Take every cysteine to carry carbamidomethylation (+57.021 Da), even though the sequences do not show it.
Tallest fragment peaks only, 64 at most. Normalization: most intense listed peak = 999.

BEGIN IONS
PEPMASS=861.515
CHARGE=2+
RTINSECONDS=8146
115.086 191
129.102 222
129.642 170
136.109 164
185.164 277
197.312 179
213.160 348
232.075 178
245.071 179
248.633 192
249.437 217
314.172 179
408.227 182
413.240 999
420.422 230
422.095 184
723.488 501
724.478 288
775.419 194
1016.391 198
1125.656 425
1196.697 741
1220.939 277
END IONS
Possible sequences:
* VLEAIAETTAPLRPLK	fairly confident, 90%
Elemental formula: C78H136N20O23; Explained intensity: 55%; Backbone bonds with an ion: 5 of 15; From protein: RRM domain-containing protein (LOC112287837, A0A7I4A2A4); Taxon: Physcomitrium patens; Observed mass: 1721.015 Da
Fragment assignments: {"129.10": "y1-H2O", "185.16": "a2", "213.16": "b2", "314.17": "int. LEA", "413.24": "b4", "723.49": "y6", "1125.66": "y10", "1196.70": "y11"}

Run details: Sample origin: Physcomitrium patens. Conditions of this sample: material: protonema; treatment: high light; time: 1 h; mixed genotypes: wild type background (plastid roGFP2 sensor line) and gr1 knockout. The digesting enzyme was trypsin. The spectra come from Q Exactive, and fragmentation was by HCD.